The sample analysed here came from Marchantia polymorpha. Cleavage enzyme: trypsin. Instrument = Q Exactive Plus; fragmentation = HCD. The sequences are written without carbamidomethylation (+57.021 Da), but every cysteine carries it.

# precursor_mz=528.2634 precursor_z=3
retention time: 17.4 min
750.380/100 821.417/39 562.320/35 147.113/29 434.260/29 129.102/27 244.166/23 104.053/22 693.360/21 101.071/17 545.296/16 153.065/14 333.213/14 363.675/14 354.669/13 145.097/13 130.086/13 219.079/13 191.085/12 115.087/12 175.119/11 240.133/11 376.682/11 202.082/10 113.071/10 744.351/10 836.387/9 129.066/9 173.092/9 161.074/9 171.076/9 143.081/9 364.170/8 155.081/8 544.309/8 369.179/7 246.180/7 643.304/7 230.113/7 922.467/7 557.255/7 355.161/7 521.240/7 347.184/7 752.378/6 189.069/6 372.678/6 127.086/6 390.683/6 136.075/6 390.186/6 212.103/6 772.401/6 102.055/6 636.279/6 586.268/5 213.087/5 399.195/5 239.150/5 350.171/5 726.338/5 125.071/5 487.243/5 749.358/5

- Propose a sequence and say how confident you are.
  1. QKETSSTAGMQTSVK (99%)

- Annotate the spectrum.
  101.071: a_1, 102.055: immonium E, 104.053: immonium M, 129.066: internal-AG, 129.102: y_1-H2O, 130.086: y_1-NH3, 145.097: internal-TA-CO, 147.113: y_1, 155.081: internal-TA-H2O, 161.074: internal-GM-CO, 173.092: internal-TA, 189.069: internal-GM, 212.103: internal-QT-H2O, 230.113: internal-QT, 239.150: b_2-H2O, 240.133: b_2-NH3, 246.180: y_2, 333.213: y_3, 347.184: y_6++, 369.179: b_3-NH3, 372.678: b_7-H2O++, 434.260: y_4, 544.309: y_5-H2O, 545.296: y_5-NH3, 557.255: b_5-NH3, 562.320: y_5, 643.304: b_6-H2O, 693.360: y_6, 744.351: b_7-H2O, 750.380: y_7, 821.417: y_8, 922.467: y_9